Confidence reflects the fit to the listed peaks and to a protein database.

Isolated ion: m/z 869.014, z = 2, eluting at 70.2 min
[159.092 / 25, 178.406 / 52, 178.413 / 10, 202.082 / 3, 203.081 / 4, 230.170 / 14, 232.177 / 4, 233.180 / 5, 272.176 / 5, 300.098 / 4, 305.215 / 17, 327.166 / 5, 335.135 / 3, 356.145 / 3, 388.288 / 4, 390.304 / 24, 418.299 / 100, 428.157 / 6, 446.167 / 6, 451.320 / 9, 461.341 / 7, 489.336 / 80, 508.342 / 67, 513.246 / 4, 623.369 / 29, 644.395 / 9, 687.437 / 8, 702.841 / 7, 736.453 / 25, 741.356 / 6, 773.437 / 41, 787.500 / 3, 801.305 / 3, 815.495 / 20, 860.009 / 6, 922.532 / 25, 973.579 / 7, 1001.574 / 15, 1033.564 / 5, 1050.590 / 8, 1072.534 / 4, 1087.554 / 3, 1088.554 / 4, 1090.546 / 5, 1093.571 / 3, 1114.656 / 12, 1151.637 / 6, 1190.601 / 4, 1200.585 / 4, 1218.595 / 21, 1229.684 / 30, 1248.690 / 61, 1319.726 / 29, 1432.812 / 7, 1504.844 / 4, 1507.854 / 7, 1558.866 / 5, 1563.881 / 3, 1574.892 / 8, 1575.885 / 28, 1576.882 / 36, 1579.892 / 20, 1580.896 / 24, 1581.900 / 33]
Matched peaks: 451.320: y1; 508.342: y2; 623.369: y3; 736.453: y4; 922.532: y5; 1050.590: y6; 1151.637: y7; 1248.690: y8; 1319.726: y9; 418.299: b1; 489.336: b2; 687.437: b4; 815.495: b5; 1001.574: b6; 1114.656: b7; 1229.684: b8; 1033.564: y6-NH3; 390.304: a1; 461.341: a2; 787.500: a5; 973.579: a6; 860.009: p-H2O(2+); 327.166: int PTQ; 513.246: int PTQW; 741.356: int PTQWLD; 159.092: W immonium; 305.215: cleaved tag
Peptide matches: {"[TMTpro]-LAPTQWLDGK[TMTpro]": "almost certain"}
Mods: a TMTpro tag on the N-terminus and a TMTpro tag on K10
Formula: C68[13C]14H131N15[15N]4O21
Calculated mass: 1736.0118 Da
Explained intensity: 61%
Backbone bonds with an ion: 9 of 9
From protein: Peptidyl-prolyl cis-trans isomerase-like 1 (PPIL1, Q9Y3C6)
Species: Homo sapiens
Termini: one end was not made by the enzyme
Order not fixed by the main ion series: none

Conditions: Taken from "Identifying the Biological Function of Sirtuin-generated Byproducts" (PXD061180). The biological material was derived from Homo sapiens. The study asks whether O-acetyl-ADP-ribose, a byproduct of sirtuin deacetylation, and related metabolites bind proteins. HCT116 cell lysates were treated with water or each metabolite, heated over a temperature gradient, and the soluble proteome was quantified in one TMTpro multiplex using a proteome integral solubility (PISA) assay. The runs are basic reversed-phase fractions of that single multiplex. Recorded for this sample: strain: HCT116; material: cell lysate; extract: soluble fraction after 48-58 °C heat gradient; multiplexed treatments: water control, O-acetyl-ADP-ribose, ADP-ribose, nicotinamide, NAD, AMP (1 mM each). Proteins were cut into peptides with trypsin. MS2 spectra: HCD, acquired on Orbitrap Fusion Lumos.